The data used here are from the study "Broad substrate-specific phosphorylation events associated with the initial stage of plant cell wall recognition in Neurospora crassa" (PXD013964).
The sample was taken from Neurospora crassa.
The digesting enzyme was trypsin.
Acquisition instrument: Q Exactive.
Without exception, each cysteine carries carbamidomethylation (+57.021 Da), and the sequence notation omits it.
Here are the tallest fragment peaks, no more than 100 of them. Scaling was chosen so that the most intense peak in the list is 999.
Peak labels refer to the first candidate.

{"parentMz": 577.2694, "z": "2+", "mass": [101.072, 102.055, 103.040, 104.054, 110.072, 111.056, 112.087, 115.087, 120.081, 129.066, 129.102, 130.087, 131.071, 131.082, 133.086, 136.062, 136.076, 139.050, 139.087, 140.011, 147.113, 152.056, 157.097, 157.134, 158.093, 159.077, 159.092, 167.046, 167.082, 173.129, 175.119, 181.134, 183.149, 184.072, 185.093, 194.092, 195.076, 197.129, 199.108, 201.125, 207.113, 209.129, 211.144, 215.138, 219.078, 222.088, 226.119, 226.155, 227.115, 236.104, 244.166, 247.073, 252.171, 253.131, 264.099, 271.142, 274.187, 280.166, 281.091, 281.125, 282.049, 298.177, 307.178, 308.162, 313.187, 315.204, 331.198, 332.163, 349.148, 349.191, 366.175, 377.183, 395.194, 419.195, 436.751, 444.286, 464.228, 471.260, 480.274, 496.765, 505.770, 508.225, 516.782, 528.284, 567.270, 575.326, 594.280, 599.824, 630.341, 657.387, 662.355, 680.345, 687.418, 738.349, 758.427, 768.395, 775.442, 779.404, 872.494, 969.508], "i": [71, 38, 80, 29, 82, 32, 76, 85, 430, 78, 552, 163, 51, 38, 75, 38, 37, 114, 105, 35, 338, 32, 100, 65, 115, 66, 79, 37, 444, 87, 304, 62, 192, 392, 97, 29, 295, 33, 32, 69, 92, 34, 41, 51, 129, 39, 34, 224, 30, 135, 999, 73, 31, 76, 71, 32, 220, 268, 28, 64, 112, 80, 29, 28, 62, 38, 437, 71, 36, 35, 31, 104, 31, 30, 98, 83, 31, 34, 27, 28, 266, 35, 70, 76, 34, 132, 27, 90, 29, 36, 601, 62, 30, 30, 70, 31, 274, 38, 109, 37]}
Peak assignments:
* 104.054 = imm M
* 129.102 = y1-H2O
* 130.087 = y1-NH3
* 147.113 = y1
* 184.072 = b2-H3PO4
* 226.155 = y2-H2O
* 244.166 = y2
* 280.166 = PLS-H2O internal
* 281.125 = b3-H3PO4
* 282.049 = b2
* 298.177 = PLS internal
* 313.187 = y3-H2O
* 331.198 = y3
* 332.163 = LSM internal
* 419.195 = SMLS internal
* 436.751 = y8^2+
* 444.286 = y4
* 471.260 = y9-H3PO4^2+
* 528.284 = p-H3PO4^2+
* 575.326 = y5
* 662.355 = y6
* 775.442 = y7
* 872.494 = y8
Leading candidate: NS[Phospho]PLSMLSPK, 99%
Formula: C46H81N12O18PS; Error: -0.7 ppm; Matched intensity: 46%; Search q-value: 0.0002; From protein: SURF6-domain-containing protein (NCU06090, Q7S482); Position in protein: 345-354; Taxon: Neurospora crassa; Neutral mass: 1152.524 Da